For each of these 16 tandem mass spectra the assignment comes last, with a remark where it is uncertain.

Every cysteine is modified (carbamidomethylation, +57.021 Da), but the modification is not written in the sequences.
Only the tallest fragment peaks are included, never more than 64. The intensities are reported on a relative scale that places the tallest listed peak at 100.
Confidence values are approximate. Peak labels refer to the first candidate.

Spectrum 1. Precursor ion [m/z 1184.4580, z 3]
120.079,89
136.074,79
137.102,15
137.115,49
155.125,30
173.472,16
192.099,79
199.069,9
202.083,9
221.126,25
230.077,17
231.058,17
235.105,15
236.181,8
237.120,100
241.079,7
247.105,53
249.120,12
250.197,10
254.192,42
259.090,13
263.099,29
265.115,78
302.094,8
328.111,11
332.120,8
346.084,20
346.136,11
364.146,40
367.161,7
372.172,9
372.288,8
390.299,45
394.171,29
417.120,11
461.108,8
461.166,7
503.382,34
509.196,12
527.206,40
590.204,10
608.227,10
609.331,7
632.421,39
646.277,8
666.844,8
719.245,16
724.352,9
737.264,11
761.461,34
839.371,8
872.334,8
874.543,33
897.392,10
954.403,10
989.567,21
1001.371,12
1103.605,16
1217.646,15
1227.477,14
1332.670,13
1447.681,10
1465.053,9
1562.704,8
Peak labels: 120.079: imm(F), 136.074: imm(Y), 137.115: y1-H2O, 155.125: y1, 202.083: int(DN-CO), 221.126: int(TF-CO), 230.077: int(DN), 231.058: int(DD), 235.105: int(FD-CO), 236.181: y2-H2O, 237.120: a2, 241.079: int(EE-H2O), 247.105: b2-H2O, 249.120: int(TF), 250.197: int(LK[+8.0142]), 254.192: y2, 259.090: int(EE), 263.099: int(FD), 265.115: b2, 302.094: int(DDA), 346.084: int(DDD), 346.136: int(TFD-H2O), 364.146: int(TFD), 372.172: int(LEE), 372.288: y3-H2O, 390.299: y3, 394.171: b3-H2O, 417.120: int(DDDA), 461.108: int(DDDD), 503.382: y4, 509.196: b4-H2O, 527.206: b4, 609.331: y10^2, 632.421: y5, 666.844: y11^2, 724.352: y12^2, 761.461: y6, 839.371: y14^2, 872.334: b7-H3PO4, 874.543: y7, 954.403: y16^2, 989.567: y8, 1001.371: b8-H3PO4, 1103.605: y9, 1217.646: y10, 1332.670: y11, 1447.681: y12, 1562.704: y13
Candidate peptides:
  YTFDFS[+79.9663]EEEDDDADDDDDDNNDLEELK[+8.0142]VK[+8.0142] (near certain)
Theoretical neutral mass: 3550.3439 Da; Error: +2.3 ppm; Precursor neutral mass: 3550.352 Da

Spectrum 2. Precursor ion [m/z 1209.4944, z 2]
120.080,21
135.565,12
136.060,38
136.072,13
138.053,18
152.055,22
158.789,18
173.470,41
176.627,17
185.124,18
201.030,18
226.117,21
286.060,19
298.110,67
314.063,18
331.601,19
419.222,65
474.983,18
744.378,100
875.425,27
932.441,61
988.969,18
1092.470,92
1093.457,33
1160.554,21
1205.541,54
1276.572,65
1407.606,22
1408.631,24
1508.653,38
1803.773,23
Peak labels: 120.080: imm(F), 136.072: imm(Y), 185.124: y1, 298.110: b3-H2O, 419.222: y3, 744.378: y6, 875.425: y7, 932.441: y8, 1092.470: y9, 1093.457: y9 isotope, 1205.541: y10, 1276.572: y11, 1407.606: y12, 1408.631: y12 isotope, 1508.653: y13
Candidate peptides:
  NNSYTS[+79.9663]YTMAICGMPLDSFR[+10.0083] (long shot)
  NNS[+79.9663]YTSYTMAICGMPLDSFR[+10.0083] (long shot)
  NNSYT[+79.9663]SYTMAICGMPLDSFR[+10.0083] (long shot)
Positional isomers that this scan does not fully resolve.
Precursor neutral mass: 2416.974 Da

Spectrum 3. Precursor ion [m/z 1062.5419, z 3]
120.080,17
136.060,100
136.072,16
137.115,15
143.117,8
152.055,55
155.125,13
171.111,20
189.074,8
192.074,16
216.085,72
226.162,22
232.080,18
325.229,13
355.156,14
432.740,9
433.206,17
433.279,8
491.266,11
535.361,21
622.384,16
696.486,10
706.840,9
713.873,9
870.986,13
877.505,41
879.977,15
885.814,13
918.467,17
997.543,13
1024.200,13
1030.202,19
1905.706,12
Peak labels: none
Candidate peptides: not identified
Precursor neutral mass: 3184.604 Da

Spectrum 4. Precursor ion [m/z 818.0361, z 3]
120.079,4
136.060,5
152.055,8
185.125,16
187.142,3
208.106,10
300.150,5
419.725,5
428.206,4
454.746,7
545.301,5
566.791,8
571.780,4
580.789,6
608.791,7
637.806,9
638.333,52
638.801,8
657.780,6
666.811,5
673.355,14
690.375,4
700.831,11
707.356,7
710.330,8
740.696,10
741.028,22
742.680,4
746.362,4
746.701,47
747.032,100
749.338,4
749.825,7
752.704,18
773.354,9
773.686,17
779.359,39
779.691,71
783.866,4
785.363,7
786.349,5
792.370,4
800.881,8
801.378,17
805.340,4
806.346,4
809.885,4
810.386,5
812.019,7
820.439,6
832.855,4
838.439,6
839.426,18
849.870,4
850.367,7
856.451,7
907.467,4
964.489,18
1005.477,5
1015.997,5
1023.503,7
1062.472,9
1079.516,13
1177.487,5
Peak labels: 185.125: y1, 208.106: b2-H2O, 300.150: y2, 428.206: y3, 545.301: b5-NH3, 608.791: y11-H3PO4^2, 638.333: y5, 657.780: y11^2, 673.355: b6-NH3, 690.375: b6, 700.831: y13-H3PO4^2, 707.356: y6-H3PO4, 749.825: y13^2, 785.363: precursor-H3PO4^3, 805.340: y6, 812.019: precursor-H2O^3, 820.439: y7-H3PO4, 832.855: y15-H3PO4^2, 856.451: b8-H3PO4, 907.467: y8-H3PO4, 964.489: y9-H3PO4, 1005.477: y8, 1062.472: y9, 1079.516: y10-H3PO4, 1177.487: y10
Candidate peptides:
  QPGLR[+10.0083]QPS[+79.9663]PSHDGSLS[+79.9663]PLQDR[+10.0083] (near certain)
Theoretical neutral mass: 2451.0848 Da; Error: +0.7 ppm; Precursor neutral mass: 2451.086 Da

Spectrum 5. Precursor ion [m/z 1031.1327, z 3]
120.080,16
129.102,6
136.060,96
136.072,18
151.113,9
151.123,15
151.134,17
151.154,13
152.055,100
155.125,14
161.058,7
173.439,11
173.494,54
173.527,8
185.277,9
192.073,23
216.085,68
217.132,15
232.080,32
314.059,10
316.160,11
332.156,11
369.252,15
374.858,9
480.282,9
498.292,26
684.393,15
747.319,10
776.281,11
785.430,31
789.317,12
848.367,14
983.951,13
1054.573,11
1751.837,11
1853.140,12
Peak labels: none
Candidate peptides: not identified
Precursor neutral mass: 3090.376 Da

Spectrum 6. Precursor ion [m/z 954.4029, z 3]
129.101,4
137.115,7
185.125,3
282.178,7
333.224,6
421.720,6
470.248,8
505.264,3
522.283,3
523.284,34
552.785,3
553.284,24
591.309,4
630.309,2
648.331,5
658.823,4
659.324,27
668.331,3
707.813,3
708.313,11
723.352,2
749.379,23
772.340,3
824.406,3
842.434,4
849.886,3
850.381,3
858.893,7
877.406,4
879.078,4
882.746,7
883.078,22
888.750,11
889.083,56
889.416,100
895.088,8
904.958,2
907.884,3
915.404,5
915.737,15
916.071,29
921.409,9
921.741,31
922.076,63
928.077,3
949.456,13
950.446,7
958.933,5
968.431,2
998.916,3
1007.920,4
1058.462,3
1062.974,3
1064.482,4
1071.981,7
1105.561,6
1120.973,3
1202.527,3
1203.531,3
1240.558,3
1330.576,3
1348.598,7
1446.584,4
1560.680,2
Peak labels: 185.125: y1, 333.224: b2, 421.720: b7^2, 470.248: b8^2, 523.284: y5, 553.284: b10-H3PO4^2, 591.309: b4, 648.331: b5, 659.324: b12-H3PO4^2, 708.313: b12^2, 723.352: b14-H3PO4^2, 749.379: y7, 772.340: b14^2, 842.434: b7, 907.884: b17-H3PO4^2, 921.741: precursor-H3PO4^3, 922.076: precursor-H3PO4^3 isotope, 949.456: y9, 950.446: y9 isotope, 1007.920: b19-H3PO4^2, 1064.482: y10, 1105.561: b10-H3PO4, 1120.973: b21-H3PO4^2, 1203.531: b10, 1348.598: y14-H3PO4, 1560.680: y16-H3PO4
Candidate peptides:
  R[+10.0083]R[+10.0083]EEGPPPPS[+79.9663]PDGASS[+79.9663]DAEPEPPSGR[+10.0083] (toss-up)
  R[+10.0083]R[+10.0083]EEGPPPPS[+79.9663]PDGAS[+79.9663]SDAEPEPPSGR[+10.0083] (long shot)
Positional isomers that this scan does not fully resolve.
Precursor neutral mass: 2860.187 Da

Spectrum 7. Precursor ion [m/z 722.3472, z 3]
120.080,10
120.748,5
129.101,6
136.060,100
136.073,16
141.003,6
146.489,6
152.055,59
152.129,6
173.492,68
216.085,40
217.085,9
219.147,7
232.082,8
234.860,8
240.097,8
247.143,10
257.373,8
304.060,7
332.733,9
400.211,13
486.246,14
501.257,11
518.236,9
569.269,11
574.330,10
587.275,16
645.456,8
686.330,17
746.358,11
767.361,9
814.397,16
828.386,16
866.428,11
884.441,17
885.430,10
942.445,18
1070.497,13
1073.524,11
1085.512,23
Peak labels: 136.073: imm(Y), 400.211: y3, 501.257: y4, 587.275: b6-H3PO4, 686.330: y6, 814.397: y7, 884.441: b9-H3PO4, 885.430: y16-H3PO4^2, 942.445: y8, 1070.497: y9
Candidate peptides:
  LSPGS[+79.9663]YPTVIQQQNATSQR[+10.0083] (toss-up)
  LS[+79.9663]PGSYPTVIQQQNATSQR[+10.0083] (toss-up)
  LSPGSYPT[+79.9663]VIQQQNATSQR[+10.0083] (long shot)
Positional isomers that this scan does not fully resolve.
Precursor neutral mass: 2164.020 Da

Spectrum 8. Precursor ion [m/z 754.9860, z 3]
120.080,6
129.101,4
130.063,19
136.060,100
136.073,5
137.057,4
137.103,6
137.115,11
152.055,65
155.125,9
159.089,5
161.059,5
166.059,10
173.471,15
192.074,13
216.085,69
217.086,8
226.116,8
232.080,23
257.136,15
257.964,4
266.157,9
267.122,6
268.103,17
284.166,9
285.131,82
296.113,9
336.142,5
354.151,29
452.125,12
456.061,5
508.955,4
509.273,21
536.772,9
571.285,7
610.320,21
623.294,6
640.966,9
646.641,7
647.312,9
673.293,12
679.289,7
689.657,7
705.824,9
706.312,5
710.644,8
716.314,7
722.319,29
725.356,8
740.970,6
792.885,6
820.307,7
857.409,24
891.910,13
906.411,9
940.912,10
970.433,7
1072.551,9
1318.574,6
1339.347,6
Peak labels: 120.080: imm(F), 137.115: y1-H2O, 155.125: y1, 159.089: imm(W), 257.136: a2, 266.157: y2-H2O, 267.122: b2-H2O, 284.166: y2, 285.131: b2, 354.151: b3-H3PO4, 452.125: b3, 509.273: y4, 536.772: y9^2, 571.285: y10-H3PO4^2, 610.320: y5, 722.319: precursor-H3PO4^3, 725.356: y6, 820.307: b7-H2O, 857.409: y15-H3PO4^2, 906.411: y15^2, 940.912: y16-H3PO4^2, 1072.551: y9
Candidate peptides:
  FHS[+79.9663]PSTTWS[+79.9663]PNK[+8.0142]DTPQEK[+8.0142] (very likely)
Theoretical neutral mass: 2261.9366 Da; Error: -0.2 ppm; Precursor neutral mass: 2261.936 Da

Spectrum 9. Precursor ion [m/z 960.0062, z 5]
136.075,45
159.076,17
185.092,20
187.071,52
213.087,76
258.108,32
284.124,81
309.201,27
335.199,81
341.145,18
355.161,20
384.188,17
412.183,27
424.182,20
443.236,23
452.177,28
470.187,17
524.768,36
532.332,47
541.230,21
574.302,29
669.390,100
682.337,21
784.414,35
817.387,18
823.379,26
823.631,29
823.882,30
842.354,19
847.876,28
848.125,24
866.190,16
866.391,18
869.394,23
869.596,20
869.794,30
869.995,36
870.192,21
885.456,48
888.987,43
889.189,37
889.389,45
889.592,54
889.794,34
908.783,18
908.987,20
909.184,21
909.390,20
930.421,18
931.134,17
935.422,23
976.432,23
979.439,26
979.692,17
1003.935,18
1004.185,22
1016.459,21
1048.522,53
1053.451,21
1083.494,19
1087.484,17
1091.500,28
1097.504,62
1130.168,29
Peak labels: none
Candidate peptides: not identified
Precursor neutral mass: 4794.995 Da

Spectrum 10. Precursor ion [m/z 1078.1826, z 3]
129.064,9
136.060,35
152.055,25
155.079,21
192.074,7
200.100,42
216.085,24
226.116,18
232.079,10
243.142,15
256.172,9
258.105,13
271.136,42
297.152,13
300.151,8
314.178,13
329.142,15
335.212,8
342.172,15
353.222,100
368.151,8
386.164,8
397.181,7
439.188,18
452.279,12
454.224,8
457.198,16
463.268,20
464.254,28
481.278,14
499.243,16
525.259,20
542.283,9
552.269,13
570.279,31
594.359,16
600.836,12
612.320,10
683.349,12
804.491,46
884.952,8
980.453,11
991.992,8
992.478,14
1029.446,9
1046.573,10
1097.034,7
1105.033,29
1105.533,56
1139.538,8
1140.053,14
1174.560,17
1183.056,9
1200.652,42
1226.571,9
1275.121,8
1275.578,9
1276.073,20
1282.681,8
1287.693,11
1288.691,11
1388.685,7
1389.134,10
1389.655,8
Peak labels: 129.064: b2, 155.079: int(PG), 200.100: b3, 226.116: int(QP), 243.142: a4, 256.172: y2, 258.105: int(AAD), 271.136: b4, 300.151: int(ADL), 314.178: a5, 329.142: int(AAAD), 335.212: y3-H2O, 342.172: b5, 353.222: y3, 397.181: int(PGGGQ), 439.188: b6-H2O, 452.279: int(QPLL), 457.198: b6, 463.268: y4-H2O, 464.254: y4-NH3, 481.278: y4, 542.283: a7, 552.269: b7-H2O, 570.279: b7, 594.359: y5, 600.836: y12^2, 804.491: y7, 991.992: y20^2, 992.478: y20^2 isotope, 1105.033: y22^2, 1105.533: y22^2 isotope, 1139.538: y23-H3PO4^2, 1140.053: y23-H3PO4^2 isotope, 1183.056: y24-H3PO4^2, 1200.652: y12, 1226.571: y25-H3PO4^2, 1275.578: y25^2, 1276.073: y25^2 isotope, 1287.693: y13, 1288.691: y13 isotope
Candidate peptides:
  GAAAADLLSSS[+79.9663]PESQHGGTQSPGGGQPLLQPTK[+8.0142] (very likely)
  GAAAADLLSS[+79.9663]SPESQHGGTQSPGGGQPLLQPTK[+8.0142] (long shot)
Positional isomers that this scan does not fully resolve.
Theoretical neutral mass: 3231.5289 Da; Error: -0.9 ppm; Precursor neutral mass: 3231.526 Da

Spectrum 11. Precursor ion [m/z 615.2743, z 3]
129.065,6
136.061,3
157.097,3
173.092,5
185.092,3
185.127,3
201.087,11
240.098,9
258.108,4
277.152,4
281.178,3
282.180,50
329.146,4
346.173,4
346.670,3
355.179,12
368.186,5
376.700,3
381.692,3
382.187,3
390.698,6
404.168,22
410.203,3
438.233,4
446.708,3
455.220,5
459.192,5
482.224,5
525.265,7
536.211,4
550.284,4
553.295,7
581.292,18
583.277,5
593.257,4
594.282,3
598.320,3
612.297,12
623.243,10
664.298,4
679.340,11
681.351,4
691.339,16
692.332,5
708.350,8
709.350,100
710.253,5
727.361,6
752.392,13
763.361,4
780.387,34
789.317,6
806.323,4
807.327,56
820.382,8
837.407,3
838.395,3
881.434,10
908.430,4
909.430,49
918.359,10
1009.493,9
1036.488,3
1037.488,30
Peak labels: 157.097: int(PS-CO), 173.092: int(AE-CO), 185.092: int(PS), 185.127: y1, 201.087: int(AE), 240.098: int(EQ-H2O), 258.108: int(EQ), 282.180: y2, 329.146: int(QAE), 346.173: b6-H2O^2, 346.670: b6-H2O^2 isotope, 355.179: b6^2, 381.692: b7-H2O^2, 382.187: b7-NH3^2, 390.698: b7^2, 404.168: y7^2, 438.233: y4-H3PO4, 446.708: b8-NH3^2, 455.220: b8^2, 459.192: y8-H2O^2, 482.224: b4, 525.265: y5-H3PO4, 536.211: y4, 553.295: a5, 581.292: b5, 583.277: y11-H3PO4^2, 612.297: y6-H3PO4, 623.243: y5, 681.351: a6, 691.339: b6-H2O, 692.332: b6-H2O isotope, 709.350: b6, 752.392: a7, 763.361: b7-NH3, 780.387: b7, 789.317: y7-H2O, 807.327: y7, 837.407: y8-H3PO4, 881.434: a8, 909.430: b8, 918.359: y8-NH3, 1009.493: a9, 1037.488: b9
Candidate peptides:
  ADR[+10.0083]EVQAEQPSSSS[+79.9663]PR[+10.0083] (very likely)
  ADR[+10.0083]EVQAEQPSSS[+79.9663]SPR[+10.0083] (long shot)
Positional isomers that this scan does not fully resolve.
Theoretical neutral mass: 1842.8012 Da; Error: -0.1 ppm; Precursor neutral mass: 1842.801 Da

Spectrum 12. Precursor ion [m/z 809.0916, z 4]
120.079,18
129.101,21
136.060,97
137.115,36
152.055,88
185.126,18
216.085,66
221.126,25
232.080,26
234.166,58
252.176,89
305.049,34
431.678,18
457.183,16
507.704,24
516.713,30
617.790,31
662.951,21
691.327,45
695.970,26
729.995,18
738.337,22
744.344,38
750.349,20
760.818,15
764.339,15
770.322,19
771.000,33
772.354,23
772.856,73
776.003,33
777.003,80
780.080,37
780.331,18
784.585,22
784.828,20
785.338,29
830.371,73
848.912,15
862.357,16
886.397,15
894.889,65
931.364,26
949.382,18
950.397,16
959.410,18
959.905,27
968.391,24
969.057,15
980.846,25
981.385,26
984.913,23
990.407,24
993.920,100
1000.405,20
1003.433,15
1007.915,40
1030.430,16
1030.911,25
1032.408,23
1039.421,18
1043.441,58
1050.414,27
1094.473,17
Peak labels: none
Candidate peptides: unassigned
Precursor neutral mass: 3232.337 Da

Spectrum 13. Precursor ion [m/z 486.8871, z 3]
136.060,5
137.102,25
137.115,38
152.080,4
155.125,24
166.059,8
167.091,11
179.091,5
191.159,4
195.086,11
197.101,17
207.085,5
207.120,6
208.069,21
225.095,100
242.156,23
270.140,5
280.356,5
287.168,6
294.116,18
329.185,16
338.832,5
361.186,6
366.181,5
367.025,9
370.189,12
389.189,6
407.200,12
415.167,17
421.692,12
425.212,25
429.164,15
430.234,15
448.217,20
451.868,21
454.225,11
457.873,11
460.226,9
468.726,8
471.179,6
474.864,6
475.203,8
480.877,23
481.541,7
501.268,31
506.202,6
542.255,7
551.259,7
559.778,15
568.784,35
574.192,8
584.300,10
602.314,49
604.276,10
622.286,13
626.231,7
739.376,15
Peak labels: 137.115: y1-H2O, 155.125: y1, 197.101: a2, 207.085: b2-H2O, 225.095: b2, 242.156: y2, 294.116: b3-H2O, 329.185: y3, 361.186: y7-H2O^2, 370.189: y7^2, 407.200: b4-H2O, 425.212: b4, 429.164: b7^2, 430.234: y4, 454.225: precursor-H3PO4^3, 457.873: y12^3, 468.726: y9-H3PO4^2, 471.179: b8-NH3^2, 480.877: precursor-H2O^3, 501.268: y5, 506.202: b9-H2O^2, 568.784: y11-H3PO4^2, 574.192: b5-H2O, 584.300: y6-H2O, 602.314: y6, 622.286: b6-H3PO4, 739.376: y7
Candidate peptides:
  SHSLS[+79.9663]QHTATSSK[+8.0142] (likely)
  SHS[+79.9663]LSQHTATSSK[+8.0142] (long shot)
Positional isomers that this scan does not fully resolve.
Precursor neutral mass: 1457.639 Da

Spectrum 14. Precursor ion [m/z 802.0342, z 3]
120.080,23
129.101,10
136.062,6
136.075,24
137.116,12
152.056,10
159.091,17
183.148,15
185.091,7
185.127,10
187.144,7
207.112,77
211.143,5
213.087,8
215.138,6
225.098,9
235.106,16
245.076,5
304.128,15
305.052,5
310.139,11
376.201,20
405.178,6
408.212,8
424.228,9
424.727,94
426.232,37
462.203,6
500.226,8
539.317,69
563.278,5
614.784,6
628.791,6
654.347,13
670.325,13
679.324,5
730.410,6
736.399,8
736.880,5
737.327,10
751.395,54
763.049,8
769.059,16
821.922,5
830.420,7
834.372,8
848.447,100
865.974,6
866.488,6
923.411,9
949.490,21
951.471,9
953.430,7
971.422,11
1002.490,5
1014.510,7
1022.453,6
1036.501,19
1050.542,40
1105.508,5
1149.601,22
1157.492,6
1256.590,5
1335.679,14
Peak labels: 120.080: imm(F), 159.091: imm(W), 183.148: int(IP-CO), 185.091: int(PD-CO), 185.127: y1, 207.112: a2, 211.143: int(IP), 213.087: int(PD), 235.106: b2, 304.128: b3-H3PO4, 310.139: int(PPD), 376.201: y7^2, 405.178: b4-H3PO4, 424.727: y8^2, 426.232: y4, 539.317: y5, 628.791: b12-H3PO4^2, 654.347: y6, 736.880: y13^2, 751.395: y7, 821.922: y15^2, 848.447: y8, 949.490: y9, 951.471: y18^2, 971.422: b10-H3PO4, 1036.501: y20-H3PO4^2, 1050.542: y10, 1149.601: y11, 1157.492: b11-H3PO4, 1335.679: y12
Candidate peptides:
  SFS[+79.9663]TGSDLGHWVTTPPDIPGSR[+10.0083] (likely)
  SFST[+79.9663]GSDLGHWVTTPPDIPGSR[+10.0083] (long shot)
  SFSTGS[+79.9663]DLGHWVTTPPDIPGSR[+10.0083] (long shot)
Positional isomers that this scan does not fully resolve.
Precursor neutral mass: 2403.081 Da

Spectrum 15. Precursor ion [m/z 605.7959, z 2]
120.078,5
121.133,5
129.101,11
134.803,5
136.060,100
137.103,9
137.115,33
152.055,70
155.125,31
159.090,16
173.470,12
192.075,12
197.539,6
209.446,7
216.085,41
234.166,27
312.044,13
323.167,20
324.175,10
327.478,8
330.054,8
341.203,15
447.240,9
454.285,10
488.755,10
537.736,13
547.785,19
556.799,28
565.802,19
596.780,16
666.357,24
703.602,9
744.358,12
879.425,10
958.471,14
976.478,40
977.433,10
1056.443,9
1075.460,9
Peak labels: 137.115: y1-H2O, 155.125: y1, 159.090: imm(W), 234.166: b2, 324.175: y2-NH3, 341.203: y2, 447.240: b5-H3PO4, 454.285: y3, 488.755: y9-H3PO4^2, 537.736: y9^2, 556.799: precursor-H3PO4^2, 596.780: precursor-H2O^2, 666.357: y5, 879.425: y8-H3PO4, 958.471: b9-H3PO4, 976.478: y9-H3PO4, 1056.443: b9
Candidate peptides:
  K[+8.0142]PSGS[+79.9663]PDLWK[+8.0142] (likely)
  K[+8.0142]PS[+79.9663]GSPDLWK[+8.0142] (long shot)
Positional isomers that this scan does not fully resolve.
Precursor neutral mass: 1209.577 Da

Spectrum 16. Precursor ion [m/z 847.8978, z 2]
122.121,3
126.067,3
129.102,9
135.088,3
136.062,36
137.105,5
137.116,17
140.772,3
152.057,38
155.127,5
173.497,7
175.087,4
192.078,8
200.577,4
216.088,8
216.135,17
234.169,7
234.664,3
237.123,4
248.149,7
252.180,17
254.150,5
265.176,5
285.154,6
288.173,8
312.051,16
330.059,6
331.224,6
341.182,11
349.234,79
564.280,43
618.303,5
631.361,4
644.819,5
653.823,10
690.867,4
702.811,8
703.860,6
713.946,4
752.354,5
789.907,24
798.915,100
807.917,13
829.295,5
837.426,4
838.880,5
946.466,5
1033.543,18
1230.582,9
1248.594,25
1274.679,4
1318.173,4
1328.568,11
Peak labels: 137.116: y1-H2O, 155.127: y1, 234.169: y2-H2O, 237.123: b2-NH3, 252.180: y2, 254.150: b2, 331.224: y3-H2O, 341.182: b3, 349.234: y3, 564.280: b6-H3PO4, 798.915: precursor-H3PO4^2, 837.426: y9, 946.466: b10-H3PO4, 1033.543: y11, 1248.594: b14-H3PO4
Candidate peptides:
  SR[+10.0083]SPGS[+79.9663]PVGEGTGSPPK[+8.0142] (very likely)
  SR[+10.0083]S[+79.9663]PGSPVGEGTGSPPK[+8.0142] (long shot)
Positional isomers that this scan does not fully resolve.
Theoretical neutral mass: 1693.7791 Da; Error: +1.1 ppm; Precursor neutral mass: 1693.781 Da

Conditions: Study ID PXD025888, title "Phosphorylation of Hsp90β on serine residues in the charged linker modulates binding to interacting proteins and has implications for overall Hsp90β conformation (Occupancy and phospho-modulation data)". Taxonomy: Homo sapiens. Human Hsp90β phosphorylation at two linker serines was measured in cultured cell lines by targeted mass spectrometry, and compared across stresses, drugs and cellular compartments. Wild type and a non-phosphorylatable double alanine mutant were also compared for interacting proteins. Run on Orbitrap Fusion.